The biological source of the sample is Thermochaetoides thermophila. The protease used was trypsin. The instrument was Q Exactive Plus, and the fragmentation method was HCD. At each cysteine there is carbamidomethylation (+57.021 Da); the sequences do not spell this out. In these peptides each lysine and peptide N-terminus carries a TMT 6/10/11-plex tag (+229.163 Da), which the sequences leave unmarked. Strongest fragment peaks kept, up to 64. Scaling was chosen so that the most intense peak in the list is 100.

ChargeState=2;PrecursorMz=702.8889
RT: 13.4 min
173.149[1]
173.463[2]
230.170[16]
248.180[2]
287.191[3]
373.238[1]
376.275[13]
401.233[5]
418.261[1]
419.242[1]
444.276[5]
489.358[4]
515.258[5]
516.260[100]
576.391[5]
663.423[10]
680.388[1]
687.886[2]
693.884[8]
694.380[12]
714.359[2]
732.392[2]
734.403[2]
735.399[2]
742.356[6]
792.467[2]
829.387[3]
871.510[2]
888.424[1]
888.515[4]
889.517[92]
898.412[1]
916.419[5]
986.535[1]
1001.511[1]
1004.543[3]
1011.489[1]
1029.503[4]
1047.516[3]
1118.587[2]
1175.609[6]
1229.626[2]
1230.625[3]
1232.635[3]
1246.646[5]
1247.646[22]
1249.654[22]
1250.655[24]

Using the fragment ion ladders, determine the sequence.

For precursor m/z 702.8889 and charge 2+: neutral mass 1403.763 Da.

Stepping through the y ions from the C-terminus, beginning from water plus a proton (19.018):
y1 376.275: +357.257 = K(+229.16)
y2 489.358: +113.083 = L/I
y3 576.391: +87.033 = S
y4 663.423: +87.032 = S
y5 792.467: +129.044 = E
y6 889.517: +97.050 = P
y7 1004.543: +115.026 = D
y8 1118.587: +114.044 = N
From the final y ion to the whole peptide (MH+): 286.18 = G with the terminal +229.16

From a start of one proton (1.007), the b ions read from the N-terminal end:
b1 287.191: +286.184 = G with the terminal +229.16
b2 401.233: +114.042 = N
b3 516.260: +115.027 = D
b5 742.356: +226.096 = a mass that would fit E + P
b6 829.387: +87.031 = S
b7 916.419: +87.032 = S
b8 1029.503: +113.084 = L/I
Last b ion to MH+ minus water: 357.26 = K(+229.16)

Result: GNDPESSLK, 1403.766 Da (calculated). Caveat: nothing in these steps tells L from I.

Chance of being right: 99%
Peak assignments: y1+ = 376.275, y2+ = 489.358, y3+ = 576.391, y4+ = 663.423, y5+ = 792.467, y6+ = 889.517, y7+ = 1004.543, y8+ = 1118.587, b1+ = 287.191, b2+ = 401.233, b3+ = 516.260, b5+ = 742.356, b6+ = 829.387, b7+ = 916.419, b8+ = 1029.503, y6-H2O+ = 871.510, y7-H2O+ = 986.535, b7-H2O+ = 898.412, b8-H2O+ = 1011.489, a2+ = 373.238, a5+ = 714.359, a7+ = 888.424, a8+ = 1001.511, precursor-H2O++ = 693.884, precursor-NH3++ = 694.380, tag ion = 230.170